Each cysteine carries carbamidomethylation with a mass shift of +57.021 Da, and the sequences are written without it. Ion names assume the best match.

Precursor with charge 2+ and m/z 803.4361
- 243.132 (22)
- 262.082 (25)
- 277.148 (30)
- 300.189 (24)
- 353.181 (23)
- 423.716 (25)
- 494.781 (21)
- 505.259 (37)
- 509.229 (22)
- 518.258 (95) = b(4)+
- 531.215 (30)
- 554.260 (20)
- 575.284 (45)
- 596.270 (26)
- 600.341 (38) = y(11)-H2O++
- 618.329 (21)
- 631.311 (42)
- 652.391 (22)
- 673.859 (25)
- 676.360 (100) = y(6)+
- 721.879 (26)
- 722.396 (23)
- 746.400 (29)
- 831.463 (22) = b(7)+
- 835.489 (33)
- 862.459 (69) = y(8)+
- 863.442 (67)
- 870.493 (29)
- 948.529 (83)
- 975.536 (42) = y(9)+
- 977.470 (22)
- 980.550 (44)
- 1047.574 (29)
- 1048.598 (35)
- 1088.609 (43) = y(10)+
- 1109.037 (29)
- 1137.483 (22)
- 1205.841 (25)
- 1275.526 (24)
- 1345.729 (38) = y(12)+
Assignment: FIQELLSVISAEEK (confidence 0.90)
Monoisotopic mass: 1604.8661 Da; Bond coverage: 6 of 13; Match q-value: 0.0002

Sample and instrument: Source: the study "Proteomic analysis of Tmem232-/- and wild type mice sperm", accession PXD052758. Sample source (organism): Mus musculus. Sample conditions: material: sperm from caudal epididymis; time: 8 weeks old; multiplexed genotypes: Tmem232 knockout and wild type. The proteins were cleaved with trypsin. Acquisition was done on timsTOF Pro. Charge deconvolution was applied to those fragments whose charge was readable.